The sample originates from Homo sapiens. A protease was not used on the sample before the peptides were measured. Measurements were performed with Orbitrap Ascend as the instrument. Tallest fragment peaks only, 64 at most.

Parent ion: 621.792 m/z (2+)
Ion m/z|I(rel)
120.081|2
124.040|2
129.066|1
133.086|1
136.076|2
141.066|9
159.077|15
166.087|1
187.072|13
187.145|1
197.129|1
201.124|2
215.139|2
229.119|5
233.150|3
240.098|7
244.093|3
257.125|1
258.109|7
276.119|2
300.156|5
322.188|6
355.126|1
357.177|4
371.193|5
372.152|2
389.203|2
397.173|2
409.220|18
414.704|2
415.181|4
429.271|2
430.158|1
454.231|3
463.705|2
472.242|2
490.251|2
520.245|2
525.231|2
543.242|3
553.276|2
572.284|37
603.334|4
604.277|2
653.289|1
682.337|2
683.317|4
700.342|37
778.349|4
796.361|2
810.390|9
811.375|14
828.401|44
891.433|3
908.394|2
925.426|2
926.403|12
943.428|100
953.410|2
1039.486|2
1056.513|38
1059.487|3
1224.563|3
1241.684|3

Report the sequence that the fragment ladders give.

Neutral precursor mass: 1241.569 Da, from m/z 621.792 at charge 2+.

y series, read from the C-terminus, beginning at water plus a proton (19.018):
y1 166.087: +147.069 = F
y2 322.188: +156.101 = R
y3 409.220: +87.032 = S
y4 572.284: +163.064 = Y
y5 700.342: +128.058 = Q
y6 828.401: +128.059 = Q
y7 943.428: +115.027 = D
y8 1056.513: +113.085 = L/I
The last y ion falls 186.06 short of MH+, which corresponds to a gap (could be W, or A + D, or E + G, in either order)

b ladder, starting at 1.007 for a proton, read from the N-terminus:
b(n) 187.072: +186.065 = a gap (could be W, or A + D, or E + G, in either order)
b(n) 300.156: +113.084 = L/I
b(n) 415.181: +115.025 = D
b(n) 543.242: +128.061 = Q

Sequence with mass gaps: <gap 186.065>LDQQYSRF. I and L are not distinguished.

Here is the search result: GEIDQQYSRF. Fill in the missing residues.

Gap 186.065 -> GE (186.064)
The peptide's calculated mass is 1241.568 Da.

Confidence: 0.99
Ions assigned: y7 at 943.428 | y6 at 828.401 | y8 at 1056.513 | y4 at 572.284 | y5 at 700.342 | y3 at 409.220 | a2 at 159.077 | y6-NH3 at 811.375 | b2 at 187.072 | y7-NH3 at 926.403 | y6-H2O at 810.390 | y2 at 322.188 | internal-ID at 229.119 | b3 at 300.156 | b4 at 415.181 | y5-NH3 at 683.317 | internal-IDQ at 357.177 | internal-DQ at 244.093 | b9-H2O at 1059.487 | b5 at 543.242 | imm. Y at 136.076 | y8-NH3 at 1039.486 | y8-NH3++ at 520.245 | internal-ID-CO at 201.124 | y6++ at 414.704 | y5-H2O at 682.337 | internal-DQQ at 372.152 | b5-H2O at 525.231 | y7-NH3++ at 463.705 | y7-H2O at 925.426 | b4-H2O at 397.173 | imm. F at 120.081 | internal-QQ at 257.125 | y1 at 166.087 | b6-H2O at 653.289